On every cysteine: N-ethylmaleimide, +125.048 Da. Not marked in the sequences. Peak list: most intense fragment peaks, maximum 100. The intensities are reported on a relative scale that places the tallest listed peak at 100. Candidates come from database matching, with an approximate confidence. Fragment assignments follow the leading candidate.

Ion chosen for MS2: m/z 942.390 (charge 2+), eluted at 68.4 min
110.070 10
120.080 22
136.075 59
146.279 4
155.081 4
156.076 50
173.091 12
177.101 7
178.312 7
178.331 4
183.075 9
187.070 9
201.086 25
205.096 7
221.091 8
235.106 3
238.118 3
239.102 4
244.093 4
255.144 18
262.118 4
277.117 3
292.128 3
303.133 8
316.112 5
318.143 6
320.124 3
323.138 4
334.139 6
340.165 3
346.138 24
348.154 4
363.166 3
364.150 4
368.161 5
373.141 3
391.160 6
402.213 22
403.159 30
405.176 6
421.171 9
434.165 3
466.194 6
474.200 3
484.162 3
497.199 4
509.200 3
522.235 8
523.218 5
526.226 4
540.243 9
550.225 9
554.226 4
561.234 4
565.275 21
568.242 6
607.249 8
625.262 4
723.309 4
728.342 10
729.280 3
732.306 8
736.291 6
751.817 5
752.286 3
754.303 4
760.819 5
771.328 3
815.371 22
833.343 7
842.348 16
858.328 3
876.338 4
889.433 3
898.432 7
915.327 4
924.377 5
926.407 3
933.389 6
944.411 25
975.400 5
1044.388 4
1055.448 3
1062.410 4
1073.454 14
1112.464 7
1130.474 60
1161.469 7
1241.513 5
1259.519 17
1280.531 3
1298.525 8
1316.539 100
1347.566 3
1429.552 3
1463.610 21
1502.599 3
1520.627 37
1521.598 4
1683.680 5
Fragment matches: y11 1316.539 | y9 1130.474 | imm Y 136.075 | y1 156.076 | y13 1520.627 | b4-H2O 403.159 | y7 944.411 | b2 201.086 | b3-H2O 346.138 | y3 402.213 | y6 815.371 | imm F 120.080 | y12 1463.610 | y4 565.275 | y2 255.144 | y10 1259.519 | y14++ 842.348 | y8 1073.454 | a2 173.091 | imm H 110.070 | y5 728.342 | b2-H2O 183.075 | b4 421.171 | a5 540.243 | b5-H2O 550.225 | int GE 187.070 | b6-H2O 607.249 | y11-H2O 1298.525 | y12++ 732.306 | int YG 221.091 | int GF 205.096 | int GF-CO 177.101 | y14-H2O++ 833.343 | y9-H2O 1112.464 | int GFGE 391.160 | parent-H2O++ 933.389 | b7-H2O 736.291 | b5 568.242 | int FGE 334.139 | y10-H2O 1241.513 | int YGF 368.161 | y14 1683.680 | int EGE 316.112 | y13-H2O++ 751.817 | y13++ 760.819 | b3 364.150 | int SYYF 561.234 | int GFG 262.118 | b7 754.303 | y12-H2O++ 723.309 | int GEG 244.093 | b6 625.262 | y7-H2O 926.407 | int AYG 292.128 | y8-H2O 1055.448 | int YYF 474.200 | int AY 235.106
Rank 1: EAYGFGEGEESYYFVH [very high]
Chemical formula: C88H110N18O29; Calculated monoisotopic mass: 1882.7686 Da; Explained intensity: 82%; Cleavages seen: 14 of 15; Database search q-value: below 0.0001; Termini: one end was not made by the enzyme

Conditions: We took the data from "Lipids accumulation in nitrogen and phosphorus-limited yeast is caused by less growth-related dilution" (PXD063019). The study's record names Yarrowia lipolytica and Rhodotorula toruloides. Recorded for this sample: strain: IFO0880; material: cells; method: label-free data-dependent acquisition, Orbitrap Fusion Lumos. Cleaved with trypsin. The spectra were recorded with HCD fragmentation.